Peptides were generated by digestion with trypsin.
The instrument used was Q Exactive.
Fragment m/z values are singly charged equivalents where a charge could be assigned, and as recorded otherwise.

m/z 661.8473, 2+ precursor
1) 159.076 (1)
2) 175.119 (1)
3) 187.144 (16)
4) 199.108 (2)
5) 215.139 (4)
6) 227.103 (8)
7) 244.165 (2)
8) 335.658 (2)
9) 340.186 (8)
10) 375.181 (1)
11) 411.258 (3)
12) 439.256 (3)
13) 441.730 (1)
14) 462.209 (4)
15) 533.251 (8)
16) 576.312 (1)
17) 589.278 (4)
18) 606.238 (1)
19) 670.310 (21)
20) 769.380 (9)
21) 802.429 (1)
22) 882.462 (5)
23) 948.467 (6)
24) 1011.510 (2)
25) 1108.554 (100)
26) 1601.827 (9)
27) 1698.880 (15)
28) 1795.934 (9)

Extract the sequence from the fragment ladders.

Precursor neutral mass is 1321.680 Da (m/z 661.8473, charge state 2+).

y series, C-terminal residue first, counted from water plus a proton (19.018):
y1 175.119: +156.101 = R
y3 375.181: +200.062 = possibly A + E, or C + P (order not shown)
y4 462.209: +87.028 = S
y5 533.251: +71.042 = A
y6 670.310: +137.059 = H
y7 769.380: +99.070 = V
y8 882.462: +113.082 = L/I
y9 1011.510: +129.048 = E
y10 1108.554: +97.044 = P
From the end of the y ladder to the whole peptide (MH+): 214.13 = possibly L/I + T (order not shown)

What the steps support is [214.13 Da]PELVHAS[200.062 Da]R; they leave the rest open. I and L are not distinguished.

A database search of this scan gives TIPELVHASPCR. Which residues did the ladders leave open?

TI accounts for the 214.13 gap (calc. 214.132).
PC accounts for the 200.062 gap (calc. 200.062).
The whole peptide comes to 1321.681 Da, against 1321.680 measured.

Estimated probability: 99%
Interpreted peaks: y(10) 1108.554 | y(6) 670.310 | a(2) 187.144 | y(7) 769.380 | y(5) 533.251 | IPE internal 340.186 | PE internal 227.103 | y(8) 882.462 | y(4) 462.209 | b(2) 215.139 | PELV internal 439.256 | y(6)²⁺ 335.658 | y(9) 1011.510 | PE-CO internal 199.108 | y(3) 375.181 | y(8)²⁺ 441.730 | y(1) 175.119 | PELVH internal 576.312 | AS internal 159.076